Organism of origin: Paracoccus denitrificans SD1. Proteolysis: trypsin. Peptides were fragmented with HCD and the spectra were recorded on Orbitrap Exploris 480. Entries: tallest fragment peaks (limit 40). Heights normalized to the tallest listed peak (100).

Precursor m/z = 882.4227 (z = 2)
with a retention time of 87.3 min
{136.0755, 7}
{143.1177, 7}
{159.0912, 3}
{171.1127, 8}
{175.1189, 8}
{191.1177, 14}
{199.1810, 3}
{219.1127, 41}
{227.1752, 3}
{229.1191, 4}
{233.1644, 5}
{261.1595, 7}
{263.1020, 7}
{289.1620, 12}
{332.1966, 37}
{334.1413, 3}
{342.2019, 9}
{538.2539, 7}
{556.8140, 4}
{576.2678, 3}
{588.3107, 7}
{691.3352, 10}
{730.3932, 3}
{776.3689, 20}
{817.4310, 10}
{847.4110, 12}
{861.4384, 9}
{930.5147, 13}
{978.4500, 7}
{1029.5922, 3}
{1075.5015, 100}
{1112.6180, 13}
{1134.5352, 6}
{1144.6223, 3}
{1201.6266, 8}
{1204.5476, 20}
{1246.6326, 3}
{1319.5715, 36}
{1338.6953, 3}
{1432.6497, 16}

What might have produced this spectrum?
AFLLDEPMAGMGLEGGR (confident)

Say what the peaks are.
mz,ion
1075.5015,y(11)
219.1127,b(2)
332.1966,b(3)
1319.5715,y(13)
1204.5476,y(12)
776.3689,y(8)
1432.6497,y(14)
191.1177,a(2)
289.1620,y(3)
847.4110,y(9)
342.2019,internal LLD
171.1127,internal GL
175.1189,y(1)
588.3107,y(6)
143.1177,internal GL-CO
978.4500,y(10)
538.2539,y(11)^2
261.1595,internal FL
233.1644,internal FL-CO
229.1191,internal LD
227.1752,internal LL
199.1810,internal LL-CO

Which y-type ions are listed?
y1, y3, y6, y8, y9, y10, y11, y12, y13 and y14.